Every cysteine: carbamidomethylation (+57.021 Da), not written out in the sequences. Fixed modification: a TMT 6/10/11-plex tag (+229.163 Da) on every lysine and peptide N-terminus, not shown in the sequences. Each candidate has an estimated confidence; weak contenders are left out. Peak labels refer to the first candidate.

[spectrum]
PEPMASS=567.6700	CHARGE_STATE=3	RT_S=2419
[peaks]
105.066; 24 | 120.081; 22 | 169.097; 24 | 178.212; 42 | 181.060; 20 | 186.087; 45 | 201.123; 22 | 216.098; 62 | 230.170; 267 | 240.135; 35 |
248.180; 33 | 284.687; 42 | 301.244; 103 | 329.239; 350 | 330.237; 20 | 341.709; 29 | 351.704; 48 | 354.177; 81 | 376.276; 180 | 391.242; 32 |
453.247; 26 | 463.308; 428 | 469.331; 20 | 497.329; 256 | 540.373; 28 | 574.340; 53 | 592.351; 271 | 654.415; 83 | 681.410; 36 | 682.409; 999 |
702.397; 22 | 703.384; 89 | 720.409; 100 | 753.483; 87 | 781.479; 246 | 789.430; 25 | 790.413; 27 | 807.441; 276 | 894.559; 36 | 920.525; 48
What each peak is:
mz,ion
376.276,y(1) +K
463.308,y(2) +S
592.351,y(3) +E
720.409,y(4) +Q
807.441,y(5) +S
920.525,y(6) +L
329.239,b(1) +V
497.329,b(3) +PA
682.409,b(5) +AN
781.479,b(6) +V
894.559,b(7) +L
574.340,y(3)-H2O
702.397,y(4)-H2O
703.384,y(4)-NH3
351.704,y(4)-H2O++
789.430,y(5)-H2O
790.413,y(5)-NH3
301.244,a(1)
469.331,a(3)
654.415,a(5)
753.483,a(6)
169.097,internal PA
186.087,internal AN
201.123,internal LS
216.098,internal SQ
240.135,internal PAA
354.177,internal PAAN
453.247,internal PAANV
230.170,cleaved tag
Match: VPAANVLSQESK
Assignment confidence: almost certain, 99%
Alternatives: n/a
Elemental formula: C69[13C]8H131N17[15N]2O23
Theoretical neutral mass: 1699.9874 Da
Intensity explained: 93%
Backbone bonds with an ion: 9 of 11
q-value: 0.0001
Protein's organism: Mus musculus
Neutral mass: 1699.988 Da
Residues whose order the peaks leave open: P2-A3, A4-N5

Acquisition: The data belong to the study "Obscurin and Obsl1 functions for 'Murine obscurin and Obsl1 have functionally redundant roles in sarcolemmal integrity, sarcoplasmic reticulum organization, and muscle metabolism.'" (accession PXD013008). Organism of origin: Mus musculus. Experimental condition: run type: fraction series; material: soleus muscle. Proteins were cut into peptides with trypsin. Measured on LTQ Orbitrap Elite (HCD).